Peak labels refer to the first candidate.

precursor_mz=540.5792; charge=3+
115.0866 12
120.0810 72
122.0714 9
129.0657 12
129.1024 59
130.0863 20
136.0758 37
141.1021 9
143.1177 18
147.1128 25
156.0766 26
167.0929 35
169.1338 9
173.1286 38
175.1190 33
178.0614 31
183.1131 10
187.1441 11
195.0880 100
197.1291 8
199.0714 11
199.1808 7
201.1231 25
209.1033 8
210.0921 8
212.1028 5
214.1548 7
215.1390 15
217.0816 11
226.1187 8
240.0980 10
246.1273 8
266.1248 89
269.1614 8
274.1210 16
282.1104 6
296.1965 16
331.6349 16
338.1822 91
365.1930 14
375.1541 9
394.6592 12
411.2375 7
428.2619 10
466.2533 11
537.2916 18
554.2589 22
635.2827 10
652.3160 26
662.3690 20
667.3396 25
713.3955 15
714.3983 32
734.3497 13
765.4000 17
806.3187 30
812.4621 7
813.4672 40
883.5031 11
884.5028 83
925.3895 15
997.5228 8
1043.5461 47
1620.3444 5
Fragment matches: y1 175.1190, y2 338.1822, y4 554.2589, y5 667.3396, b1 195.0880, b3 2+ 210.0921, b4 2+ 274.1210, b5 2+ 331.6349, b6 2+ 375.1541, b7 806.3187, b7-H2O 2+ 394.6592, a1 167.0929, immonium F 120.0810, immonium Y 136.0758
Peptide call: [+57.0215]-HSHQDSGFITDYR 65%; alternatively H[+57.0215]SHQDSGFITDYR 20%

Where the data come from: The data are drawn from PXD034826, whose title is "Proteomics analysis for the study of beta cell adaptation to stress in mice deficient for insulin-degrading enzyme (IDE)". Organism(s): Mus musculus. Sample details: strain: NOD; material: pancreatic islets. Protein digestion was performed with trypsin. MS instrument: timsTOF. The peak lists were processed by MaxQuant, which moves fragments of known charge to their 1+ m/z.